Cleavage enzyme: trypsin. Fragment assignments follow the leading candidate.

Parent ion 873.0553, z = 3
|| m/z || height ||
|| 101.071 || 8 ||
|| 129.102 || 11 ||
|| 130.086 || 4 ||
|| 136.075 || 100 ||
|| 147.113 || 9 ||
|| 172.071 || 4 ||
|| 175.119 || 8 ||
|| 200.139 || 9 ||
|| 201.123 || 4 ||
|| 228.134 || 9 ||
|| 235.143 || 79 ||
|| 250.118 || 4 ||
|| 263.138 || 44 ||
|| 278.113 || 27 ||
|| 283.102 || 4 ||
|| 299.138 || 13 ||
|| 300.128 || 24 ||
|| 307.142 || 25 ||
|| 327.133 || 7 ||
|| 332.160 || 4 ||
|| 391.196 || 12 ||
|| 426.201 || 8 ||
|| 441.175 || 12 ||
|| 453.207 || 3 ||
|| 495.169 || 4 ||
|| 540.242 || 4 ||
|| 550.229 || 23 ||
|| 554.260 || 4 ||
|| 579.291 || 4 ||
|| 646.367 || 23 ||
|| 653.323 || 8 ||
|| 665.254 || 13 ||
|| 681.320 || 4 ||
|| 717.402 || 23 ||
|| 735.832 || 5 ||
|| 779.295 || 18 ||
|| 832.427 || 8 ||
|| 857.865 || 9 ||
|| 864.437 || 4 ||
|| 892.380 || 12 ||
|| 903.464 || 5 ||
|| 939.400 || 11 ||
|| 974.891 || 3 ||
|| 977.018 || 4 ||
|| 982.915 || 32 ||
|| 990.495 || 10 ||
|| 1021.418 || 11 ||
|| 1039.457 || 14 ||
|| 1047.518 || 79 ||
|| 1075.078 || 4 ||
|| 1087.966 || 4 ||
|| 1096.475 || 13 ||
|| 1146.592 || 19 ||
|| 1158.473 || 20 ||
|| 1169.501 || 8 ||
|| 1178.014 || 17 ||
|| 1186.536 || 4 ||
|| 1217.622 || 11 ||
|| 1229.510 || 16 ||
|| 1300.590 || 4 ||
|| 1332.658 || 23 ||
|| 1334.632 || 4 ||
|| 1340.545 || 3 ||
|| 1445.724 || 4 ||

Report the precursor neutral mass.
The neutral mass is 2616.144 Da, from (m/z − 1.00728) × 3.

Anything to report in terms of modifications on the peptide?
Yes. Mods: deamidation on N17 and carbamidomethylation on C20.

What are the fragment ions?
y1 +K: 147.11
y2 +C(+57.02): 307.14
y4 +NE: 550.23
y5 +N(+0.98): 665.25
y6 +N: 779.30
y7 +I: 892.38
y8 +E: 1021.42
y9 +H: 1158.47
y10 +A: 1229.51
y12 2+ +LQ: 735.83
y14 2+ +DE: 857.87
y15 2+ +Y: 939.40
y16 2+ +S: 982.92
y17 2+ +L: 1039.46
y18 2+ +N: 1096.48
y19 2+ +Y: 1178.01
b2 +VY: 263.14
b3 +Y: 426.20
b4 +N: 540.24
b5 +L: 653.32
y1-H2O: 129.10
y1-NH3: 130.09
y11-NH3: 1340.55
y18-NH3 2+: 1087.97
y19-NH3 2+: 1169.50
a2: 235.14
internal-NL-CO: 200.14
internal-LS: 201.12
internal-NL: 228.13
internal-YN-CO: 250.12
internal-YN: 278.11
internal-YY-CO: 299.14
internal-YY: 327.13
internal-YNL: 391.20
internal-YYN: 441.18
internal-SYDE: 495.17
internal-YYNL: 554.26
immonium Q: 101.07
immonium Y: 136.08

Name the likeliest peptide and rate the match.
VYYNLSYDELQAHEINN(+0.98)NEC(+57.02)K - very likely

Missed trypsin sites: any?
There are none.